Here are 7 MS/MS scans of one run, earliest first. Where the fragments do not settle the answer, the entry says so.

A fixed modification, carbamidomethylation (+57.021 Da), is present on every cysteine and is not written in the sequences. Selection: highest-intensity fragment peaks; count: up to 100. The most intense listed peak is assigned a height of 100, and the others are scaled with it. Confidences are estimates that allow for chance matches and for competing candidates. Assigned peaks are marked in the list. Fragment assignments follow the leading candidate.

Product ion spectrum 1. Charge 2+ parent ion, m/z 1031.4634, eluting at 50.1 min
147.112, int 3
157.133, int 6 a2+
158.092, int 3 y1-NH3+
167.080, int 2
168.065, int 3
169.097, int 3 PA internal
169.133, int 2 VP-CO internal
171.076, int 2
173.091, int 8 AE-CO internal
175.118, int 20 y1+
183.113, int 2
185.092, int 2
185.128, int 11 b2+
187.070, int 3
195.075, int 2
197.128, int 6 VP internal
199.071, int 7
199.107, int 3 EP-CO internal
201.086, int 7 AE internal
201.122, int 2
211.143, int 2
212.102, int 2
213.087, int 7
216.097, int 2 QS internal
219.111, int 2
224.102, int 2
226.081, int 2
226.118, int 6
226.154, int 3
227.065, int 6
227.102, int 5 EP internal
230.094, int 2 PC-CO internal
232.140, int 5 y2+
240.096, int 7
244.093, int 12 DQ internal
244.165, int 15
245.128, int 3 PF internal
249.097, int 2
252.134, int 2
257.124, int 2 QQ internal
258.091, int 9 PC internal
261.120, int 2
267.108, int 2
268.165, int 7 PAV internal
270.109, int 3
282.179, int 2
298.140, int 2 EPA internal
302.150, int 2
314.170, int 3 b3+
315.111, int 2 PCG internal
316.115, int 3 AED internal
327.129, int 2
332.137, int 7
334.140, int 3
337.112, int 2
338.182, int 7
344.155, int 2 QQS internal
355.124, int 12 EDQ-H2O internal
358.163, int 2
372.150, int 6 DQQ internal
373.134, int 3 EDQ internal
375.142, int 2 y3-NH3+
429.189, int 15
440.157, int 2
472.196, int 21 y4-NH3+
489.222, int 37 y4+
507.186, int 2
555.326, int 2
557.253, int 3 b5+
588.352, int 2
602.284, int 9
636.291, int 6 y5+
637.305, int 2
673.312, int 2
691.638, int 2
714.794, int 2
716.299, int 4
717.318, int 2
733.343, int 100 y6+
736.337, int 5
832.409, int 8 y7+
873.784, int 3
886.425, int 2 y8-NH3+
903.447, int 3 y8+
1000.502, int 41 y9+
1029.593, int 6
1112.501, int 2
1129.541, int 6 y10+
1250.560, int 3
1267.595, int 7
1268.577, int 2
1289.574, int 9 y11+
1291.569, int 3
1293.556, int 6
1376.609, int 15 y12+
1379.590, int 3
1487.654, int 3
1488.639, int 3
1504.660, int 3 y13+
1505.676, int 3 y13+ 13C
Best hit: LAEDQQSCEPAVPFPCGR with an M+1 precursor
Certainty: 99%

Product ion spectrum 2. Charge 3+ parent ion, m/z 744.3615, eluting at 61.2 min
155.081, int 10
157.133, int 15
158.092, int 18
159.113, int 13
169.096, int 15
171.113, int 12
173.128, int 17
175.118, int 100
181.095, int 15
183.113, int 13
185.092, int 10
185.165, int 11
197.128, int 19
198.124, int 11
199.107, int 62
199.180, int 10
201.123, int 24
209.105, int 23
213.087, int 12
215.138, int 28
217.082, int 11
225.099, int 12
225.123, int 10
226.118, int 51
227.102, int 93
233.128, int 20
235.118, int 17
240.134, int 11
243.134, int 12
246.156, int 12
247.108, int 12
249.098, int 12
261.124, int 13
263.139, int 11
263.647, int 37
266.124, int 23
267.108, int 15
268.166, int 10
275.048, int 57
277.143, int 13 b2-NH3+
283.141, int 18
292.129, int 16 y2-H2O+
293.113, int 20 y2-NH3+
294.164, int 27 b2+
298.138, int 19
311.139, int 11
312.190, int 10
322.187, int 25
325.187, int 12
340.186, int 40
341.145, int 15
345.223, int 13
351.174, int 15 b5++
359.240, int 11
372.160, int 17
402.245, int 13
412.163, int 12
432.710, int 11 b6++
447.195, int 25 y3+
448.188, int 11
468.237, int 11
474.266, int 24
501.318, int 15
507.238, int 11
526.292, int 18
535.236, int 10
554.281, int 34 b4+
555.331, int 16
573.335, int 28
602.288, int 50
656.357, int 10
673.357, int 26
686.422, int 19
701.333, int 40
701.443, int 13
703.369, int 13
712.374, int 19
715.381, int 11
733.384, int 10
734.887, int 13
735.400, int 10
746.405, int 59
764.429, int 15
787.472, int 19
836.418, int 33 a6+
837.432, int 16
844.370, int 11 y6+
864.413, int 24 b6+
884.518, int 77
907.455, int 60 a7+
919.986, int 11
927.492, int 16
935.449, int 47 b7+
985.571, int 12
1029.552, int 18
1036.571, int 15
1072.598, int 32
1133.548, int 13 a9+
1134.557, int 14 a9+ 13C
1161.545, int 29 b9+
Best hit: RHPYFYAPELLYYAHQY
Certainty: 80%

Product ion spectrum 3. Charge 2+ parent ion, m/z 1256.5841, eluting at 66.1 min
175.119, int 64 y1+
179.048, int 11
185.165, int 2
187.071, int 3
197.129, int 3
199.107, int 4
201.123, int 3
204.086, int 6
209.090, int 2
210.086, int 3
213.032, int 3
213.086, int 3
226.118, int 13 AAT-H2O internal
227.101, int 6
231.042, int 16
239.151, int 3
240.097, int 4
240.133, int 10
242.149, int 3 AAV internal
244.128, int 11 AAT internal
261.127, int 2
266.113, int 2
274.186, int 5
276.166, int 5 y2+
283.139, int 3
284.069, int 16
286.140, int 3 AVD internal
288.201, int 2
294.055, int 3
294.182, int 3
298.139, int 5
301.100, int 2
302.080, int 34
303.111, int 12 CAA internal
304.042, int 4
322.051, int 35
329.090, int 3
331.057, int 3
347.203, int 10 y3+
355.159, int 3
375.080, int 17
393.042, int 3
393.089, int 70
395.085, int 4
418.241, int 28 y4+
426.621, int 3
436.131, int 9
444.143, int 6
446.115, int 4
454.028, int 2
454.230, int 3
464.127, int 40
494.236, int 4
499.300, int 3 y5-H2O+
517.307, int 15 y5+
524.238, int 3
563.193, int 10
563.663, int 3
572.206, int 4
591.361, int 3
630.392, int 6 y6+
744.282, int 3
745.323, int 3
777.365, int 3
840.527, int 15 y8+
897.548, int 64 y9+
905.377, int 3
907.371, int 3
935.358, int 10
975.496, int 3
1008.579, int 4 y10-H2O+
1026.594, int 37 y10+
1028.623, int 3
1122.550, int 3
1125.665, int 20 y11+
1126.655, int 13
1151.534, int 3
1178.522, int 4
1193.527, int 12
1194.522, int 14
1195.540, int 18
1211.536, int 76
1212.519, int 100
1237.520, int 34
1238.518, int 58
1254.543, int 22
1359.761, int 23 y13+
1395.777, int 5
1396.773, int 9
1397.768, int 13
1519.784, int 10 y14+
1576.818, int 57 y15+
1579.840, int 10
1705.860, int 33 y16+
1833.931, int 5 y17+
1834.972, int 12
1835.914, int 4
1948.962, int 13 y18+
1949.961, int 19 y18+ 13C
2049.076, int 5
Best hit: CCAAVDKEGCFSVEGPLLVAATR with an M+2 precursor
Certainty: 90%

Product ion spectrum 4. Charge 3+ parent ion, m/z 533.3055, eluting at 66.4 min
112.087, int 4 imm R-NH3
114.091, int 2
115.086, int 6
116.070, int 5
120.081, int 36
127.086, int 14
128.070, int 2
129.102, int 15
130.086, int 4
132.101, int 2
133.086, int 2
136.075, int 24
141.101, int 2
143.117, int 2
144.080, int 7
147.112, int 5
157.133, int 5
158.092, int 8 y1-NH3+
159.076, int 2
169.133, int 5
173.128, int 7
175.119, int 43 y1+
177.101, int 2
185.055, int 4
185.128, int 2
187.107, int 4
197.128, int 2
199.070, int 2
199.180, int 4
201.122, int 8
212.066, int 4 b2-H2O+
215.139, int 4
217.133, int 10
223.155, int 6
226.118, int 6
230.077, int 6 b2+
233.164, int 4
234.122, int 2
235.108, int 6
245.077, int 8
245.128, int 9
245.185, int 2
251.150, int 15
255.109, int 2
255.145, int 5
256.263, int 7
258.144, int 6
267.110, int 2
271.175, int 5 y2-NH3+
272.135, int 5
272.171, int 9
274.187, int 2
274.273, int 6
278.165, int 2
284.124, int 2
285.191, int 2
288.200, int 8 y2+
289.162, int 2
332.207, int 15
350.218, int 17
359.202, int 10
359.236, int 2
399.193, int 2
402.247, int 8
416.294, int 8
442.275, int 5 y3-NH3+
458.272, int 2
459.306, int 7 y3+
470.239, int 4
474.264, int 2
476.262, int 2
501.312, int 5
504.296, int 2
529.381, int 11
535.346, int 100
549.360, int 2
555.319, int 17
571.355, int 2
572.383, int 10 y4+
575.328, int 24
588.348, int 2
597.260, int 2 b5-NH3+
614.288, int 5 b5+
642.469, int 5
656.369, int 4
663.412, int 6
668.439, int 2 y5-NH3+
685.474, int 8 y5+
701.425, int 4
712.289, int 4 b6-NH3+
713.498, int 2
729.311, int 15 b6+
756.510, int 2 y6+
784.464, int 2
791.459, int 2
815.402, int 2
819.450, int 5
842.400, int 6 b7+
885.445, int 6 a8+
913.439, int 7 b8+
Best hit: DNLDRDIALLK(carb)LR
Certainty: 90%

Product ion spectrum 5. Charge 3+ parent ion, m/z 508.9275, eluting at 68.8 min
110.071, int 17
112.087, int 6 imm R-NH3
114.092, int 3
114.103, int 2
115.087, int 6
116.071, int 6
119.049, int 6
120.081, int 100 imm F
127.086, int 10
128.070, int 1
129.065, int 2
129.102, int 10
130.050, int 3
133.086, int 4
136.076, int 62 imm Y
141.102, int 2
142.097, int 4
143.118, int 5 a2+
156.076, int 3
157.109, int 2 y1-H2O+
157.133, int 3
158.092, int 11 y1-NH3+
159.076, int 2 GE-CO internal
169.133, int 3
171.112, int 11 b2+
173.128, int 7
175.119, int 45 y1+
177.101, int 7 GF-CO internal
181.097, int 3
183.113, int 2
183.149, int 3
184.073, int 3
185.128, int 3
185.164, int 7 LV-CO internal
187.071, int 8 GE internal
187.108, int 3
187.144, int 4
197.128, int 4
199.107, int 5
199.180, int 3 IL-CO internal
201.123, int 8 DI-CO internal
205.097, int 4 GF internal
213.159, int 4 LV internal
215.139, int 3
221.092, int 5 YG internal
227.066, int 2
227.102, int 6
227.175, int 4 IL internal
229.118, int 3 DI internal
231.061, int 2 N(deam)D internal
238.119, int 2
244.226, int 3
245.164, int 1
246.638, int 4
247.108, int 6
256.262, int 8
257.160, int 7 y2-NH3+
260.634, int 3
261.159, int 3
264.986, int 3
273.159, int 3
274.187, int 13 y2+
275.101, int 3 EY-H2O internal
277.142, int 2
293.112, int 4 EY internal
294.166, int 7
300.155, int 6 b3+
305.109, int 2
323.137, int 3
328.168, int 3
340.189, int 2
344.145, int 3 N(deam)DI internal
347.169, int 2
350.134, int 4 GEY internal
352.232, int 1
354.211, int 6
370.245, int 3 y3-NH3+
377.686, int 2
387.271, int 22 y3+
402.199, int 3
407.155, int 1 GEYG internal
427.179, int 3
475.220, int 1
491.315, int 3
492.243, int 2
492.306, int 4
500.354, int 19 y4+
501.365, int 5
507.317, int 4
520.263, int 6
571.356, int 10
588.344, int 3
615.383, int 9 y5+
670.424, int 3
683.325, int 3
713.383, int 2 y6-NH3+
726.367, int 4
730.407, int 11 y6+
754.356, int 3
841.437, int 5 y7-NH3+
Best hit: LGEYGFQN(deam)DILVR
Certainty: 99%

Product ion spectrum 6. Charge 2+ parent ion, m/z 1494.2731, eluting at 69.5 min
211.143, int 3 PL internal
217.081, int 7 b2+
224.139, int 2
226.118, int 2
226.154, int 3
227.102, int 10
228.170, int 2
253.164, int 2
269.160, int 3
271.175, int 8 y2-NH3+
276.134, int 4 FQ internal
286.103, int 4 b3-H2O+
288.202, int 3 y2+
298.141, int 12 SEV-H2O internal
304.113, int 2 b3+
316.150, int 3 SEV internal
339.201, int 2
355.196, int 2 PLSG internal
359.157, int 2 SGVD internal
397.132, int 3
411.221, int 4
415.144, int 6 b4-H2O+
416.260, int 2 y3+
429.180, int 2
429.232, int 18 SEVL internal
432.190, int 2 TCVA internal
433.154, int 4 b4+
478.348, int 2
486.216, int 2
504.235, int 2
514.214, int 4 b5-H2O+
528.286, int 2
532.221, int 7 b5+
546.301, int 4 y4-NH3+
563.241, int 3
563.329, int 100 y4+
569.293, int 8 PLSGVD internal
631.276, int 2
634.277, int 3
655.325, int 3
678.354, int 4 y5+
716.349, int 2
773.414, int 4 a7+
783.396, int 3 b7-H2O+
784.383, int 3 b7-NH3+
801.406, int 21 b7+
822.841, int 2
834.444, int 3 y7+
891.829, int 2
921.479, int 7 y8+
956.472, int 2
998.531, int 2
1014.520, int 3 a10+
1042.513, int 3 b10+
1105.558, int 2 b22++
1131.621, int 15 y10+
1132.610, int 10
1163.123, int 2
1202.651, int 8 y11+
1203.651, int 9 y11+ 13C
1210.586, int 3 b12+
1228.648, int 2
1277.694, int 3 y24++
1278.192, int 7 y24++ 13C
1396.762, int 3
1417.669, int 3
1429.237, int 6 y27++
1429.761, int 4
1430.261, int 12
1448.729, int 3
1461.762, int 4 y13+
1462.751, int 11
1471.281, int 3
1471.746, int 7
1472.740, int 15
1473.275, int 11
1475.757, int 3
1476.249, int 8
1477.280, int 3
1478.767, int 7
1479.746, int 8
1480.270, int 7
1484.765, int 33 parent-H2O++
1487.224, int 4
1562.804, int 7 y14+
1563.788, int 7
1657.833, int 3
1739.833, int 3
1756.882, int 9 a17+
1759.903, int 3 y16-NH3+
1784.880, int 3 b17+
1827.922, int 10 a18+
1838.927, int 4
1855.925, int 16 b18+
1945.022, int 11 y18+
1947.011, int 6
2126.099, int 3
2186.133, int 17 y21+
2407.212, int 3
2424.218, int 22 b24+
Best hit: ESSEVLRPGSPATLTCVAPLSGVDFQLR with an M+1 precursor
Certainty: 99%

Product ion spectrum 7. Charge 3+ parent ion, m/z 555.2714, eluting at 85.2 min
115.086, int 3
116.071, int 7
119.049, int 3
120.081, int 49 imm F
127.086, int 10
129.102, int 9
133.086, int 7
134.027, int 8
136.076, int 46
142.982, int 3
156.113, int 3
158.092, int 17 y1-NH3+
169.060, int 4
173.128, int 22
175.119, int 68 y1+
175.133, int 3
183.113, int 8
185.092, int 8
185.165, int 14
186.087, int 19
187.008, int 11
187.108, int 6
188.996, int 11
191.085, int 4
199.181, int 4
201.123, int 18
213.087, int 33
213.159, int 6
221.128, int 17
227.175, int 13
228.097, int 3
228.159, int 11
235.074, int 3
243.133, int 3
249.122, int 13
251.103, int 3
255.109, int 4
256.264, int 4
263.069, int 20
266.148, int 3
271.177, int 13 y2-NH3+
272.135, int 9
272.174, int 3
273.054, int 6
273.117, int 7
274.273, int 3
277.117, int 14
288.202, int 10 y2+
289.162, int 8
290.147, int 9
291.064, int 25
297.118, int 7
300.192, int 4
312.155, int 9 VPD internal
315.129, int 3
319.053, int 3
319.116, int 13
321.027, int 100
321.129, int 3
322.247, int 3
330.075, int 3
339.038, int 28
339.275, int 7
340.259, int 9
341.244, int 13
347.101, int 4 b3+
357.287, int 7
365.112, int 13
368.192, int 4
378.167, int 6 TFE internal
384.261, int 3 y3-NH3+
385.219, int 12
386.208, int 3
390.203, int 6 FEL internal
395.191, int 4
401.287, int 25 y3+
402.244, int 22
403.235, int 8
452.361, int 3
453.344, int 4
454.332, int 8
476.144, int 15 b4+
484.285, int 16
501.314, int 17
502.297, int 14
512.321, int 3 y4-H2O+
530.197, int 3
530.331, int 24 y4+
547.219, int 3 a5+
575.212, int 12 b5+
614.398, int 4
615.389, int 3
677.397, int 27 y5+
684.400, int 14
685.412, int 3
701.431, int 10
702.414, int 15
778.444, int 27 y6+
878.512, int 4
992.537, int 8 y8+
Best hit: CEGQ(deam)VPDVTFELLR
Certainty: 90%

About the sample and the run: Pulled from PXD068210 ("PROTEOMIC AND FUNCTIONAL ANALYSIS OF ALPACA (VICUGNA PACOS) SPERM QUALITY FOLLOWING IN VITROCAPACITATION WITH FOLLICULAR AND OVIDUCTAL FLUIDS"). Organism: Vicugna pacos. Sample details: material: follicular fluid; time: preovulatory (7-9 mm follicles). Proteins were digested with trypsin. Fragmentation by HCD; spectra measured on Q Exactive.